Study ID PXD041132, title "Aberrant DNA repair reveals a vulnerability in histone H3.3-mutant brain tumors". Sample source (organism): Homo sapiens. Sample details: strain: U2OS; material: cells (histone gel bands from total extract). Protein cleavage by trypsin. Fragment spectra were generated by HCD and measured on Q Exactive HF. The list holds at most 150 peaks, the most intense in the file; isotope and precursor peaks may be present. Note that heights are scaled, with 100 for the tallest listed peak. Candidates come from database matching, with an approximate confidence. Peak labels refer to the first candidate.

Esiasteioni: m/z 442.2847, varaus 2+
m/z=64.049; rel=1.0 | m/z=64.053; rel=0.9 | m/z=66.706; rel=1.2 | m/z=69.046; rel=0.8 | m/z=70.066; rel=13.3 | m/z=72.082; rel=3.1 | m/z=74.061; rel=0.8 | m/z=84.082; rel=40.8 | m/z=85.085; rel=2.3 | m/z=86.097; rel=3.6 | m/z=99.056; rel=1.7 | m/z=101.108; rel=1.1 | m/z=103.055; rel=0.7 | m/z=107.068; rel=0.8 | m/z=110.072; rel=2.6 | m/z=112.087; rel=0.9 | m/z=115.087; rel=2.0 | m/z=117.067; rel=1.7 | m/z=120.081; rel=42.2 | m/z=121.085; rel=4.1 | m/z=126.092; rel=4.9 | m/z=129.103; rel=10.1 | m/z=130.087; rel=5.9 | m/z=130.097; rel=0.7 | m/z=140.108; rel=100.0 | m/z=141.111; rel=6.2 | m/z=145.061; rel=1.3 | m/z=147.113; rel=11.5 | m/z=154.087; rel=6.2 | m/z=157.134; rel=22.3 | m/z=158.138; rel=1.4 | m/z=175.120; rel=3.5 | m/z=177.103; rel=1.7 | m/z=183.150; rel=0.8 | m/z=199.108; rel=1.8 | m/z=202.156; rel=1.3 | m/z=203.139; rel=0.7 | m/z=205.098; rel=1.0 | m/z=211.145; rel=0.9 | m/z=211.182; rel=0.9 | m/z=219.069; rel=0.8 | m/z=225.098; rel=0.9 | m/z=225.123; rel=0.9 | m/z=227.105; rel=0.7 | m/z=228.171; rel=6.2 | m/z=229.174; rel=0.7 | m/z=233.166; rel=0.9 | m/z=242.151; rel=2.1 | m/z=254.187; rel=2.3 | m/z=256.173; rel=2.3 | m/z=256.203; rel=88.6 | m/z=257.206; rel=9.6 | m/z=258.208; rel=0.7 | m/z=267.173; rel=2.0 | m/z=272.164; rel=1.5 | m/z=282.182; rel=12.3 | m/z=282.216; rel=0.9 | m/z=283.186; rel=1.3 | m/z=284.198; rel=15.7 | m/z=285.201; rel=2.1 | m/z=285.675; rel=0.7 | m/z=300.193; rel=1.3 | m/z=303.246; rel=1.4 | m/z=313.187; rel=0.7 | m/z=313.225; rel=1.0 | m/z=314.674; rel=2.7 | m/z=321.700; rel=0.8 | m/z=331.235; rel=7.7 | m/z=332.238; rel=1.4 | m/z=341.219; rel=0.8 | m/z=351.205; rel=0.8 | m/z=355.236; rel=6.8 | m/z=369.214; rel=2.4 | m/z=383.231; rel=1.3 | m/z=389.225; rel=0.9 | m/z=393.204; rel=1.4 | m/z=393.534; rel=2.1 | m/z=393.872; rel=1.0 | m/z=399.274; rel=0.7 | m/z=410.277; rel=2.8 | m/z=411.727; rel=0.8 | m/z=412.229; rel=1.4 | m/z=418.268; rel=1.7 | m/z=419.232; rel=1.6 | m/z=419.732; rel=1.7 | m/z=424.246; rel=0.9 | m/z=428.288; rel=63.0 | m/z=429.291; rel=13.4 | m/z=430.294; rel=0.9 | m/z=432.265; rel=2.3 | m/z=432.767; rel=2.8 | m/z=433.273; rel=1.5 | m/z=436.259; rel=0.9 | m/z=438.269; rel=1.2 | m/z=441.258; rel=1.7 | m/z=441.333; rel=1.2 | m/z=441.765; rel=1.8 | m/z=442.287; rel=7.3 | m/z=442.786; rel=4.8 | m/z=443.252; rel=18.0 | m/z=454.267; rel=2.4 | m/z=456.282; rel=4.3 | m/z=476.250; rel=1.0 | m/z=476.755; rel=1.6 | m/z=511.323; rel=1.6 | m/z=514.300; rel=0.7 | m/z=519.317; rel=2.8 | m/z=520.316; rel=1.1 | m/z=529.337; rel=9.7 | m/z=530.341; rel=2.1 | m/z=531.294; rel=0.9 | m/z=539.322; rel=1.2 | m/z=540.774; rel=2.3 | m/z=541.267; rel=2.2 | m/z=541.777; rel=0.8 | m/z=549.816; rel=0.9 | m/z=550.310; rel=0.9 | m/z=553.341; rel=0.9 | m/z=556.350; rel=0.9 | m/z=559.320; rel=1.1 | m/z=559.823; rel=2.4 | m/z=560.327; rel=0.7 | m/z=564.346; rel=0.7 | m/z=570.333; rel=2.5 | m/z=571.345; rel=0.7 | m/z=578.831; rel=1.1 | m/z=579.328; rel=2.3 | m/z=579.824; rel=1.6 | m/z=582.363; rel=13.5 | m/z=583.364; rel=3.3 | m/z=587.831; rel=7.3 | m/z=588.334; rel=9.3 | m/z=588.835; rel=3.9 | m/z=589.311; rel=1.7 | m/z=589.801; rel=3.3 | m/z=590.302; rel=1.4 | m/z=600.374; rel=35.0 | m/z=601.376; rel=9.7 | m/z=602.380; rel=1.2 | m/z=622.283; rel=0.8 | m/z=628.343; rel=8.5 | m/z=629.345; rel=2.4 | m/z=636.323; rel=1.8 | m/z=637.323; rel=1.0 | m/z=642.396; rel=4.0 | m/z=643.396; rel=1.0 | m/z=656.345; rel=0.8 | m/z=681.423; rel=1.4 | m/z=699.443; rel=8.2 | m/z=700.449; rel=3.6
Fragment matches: 256.20 a2 | 428.29 y3 | 84.08 immonium K-17 | 600.37 y5 | 157.13 a1 | 284.20 b2 | 582.36 y5-18 | 429.29 y3 13C | 70.07 immonium P | 282.18 PK[+56.0262] internal | 147.11 y1 | 129.10 y1-18 | 601.38 y5 13C | 529.34 y4 | 257.21 a2 13C | 699.44 y6 | 331.24 y2 | 442.29 precursor^2 | 355.24 b3 | 130.09 y1-17 | 442.79 precursor^2 13C | 456.28 b4 | 700.45 y6 13C | 583.36 y5-18 13C | 72.08 immonium V | 410.28 y3-18 | 454.27 ATPK[+56.0262] internal | 369.21 VATP internal | 254.19 PK[+56.0262]-28 internal | 85.09 immonium K-17 13C | 285.20 b2 13C | 530.34 y4 13C | 267.17 b2-17 | 199.11 TP internal | 511.32 y4-18 | 272.16 VAT internal | 158.14 a1 13C | 332.24 y2 13C | 283.19 PK[+56.0262] internal 13C | 383.23 TPK[+56.0262] internal | 438.27 b4-18 | 602.38 y5 13C2 | 101.11 immonium K | 313.23 y2-18 | 553.34 b5 | 430.29 y3 13C2 | 74.06 immonium T | 341.22 y6-18^2 | 258.21 a2 13C2
Proposed sequence: K[+56.0262]VATPK[+56.0262]K [fairly confident, 90%]
Modifications: propionylation on K1 and propionylation on K6
Precursor error: +1.1 ppm
Matched intensity: 57%
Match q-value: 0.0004
Protein: Histone H1.0 (H1-0, P07305)
Taxon: Homo sapiens
Measured neutral mass: 882.555 Da
Stretches of unproven order: none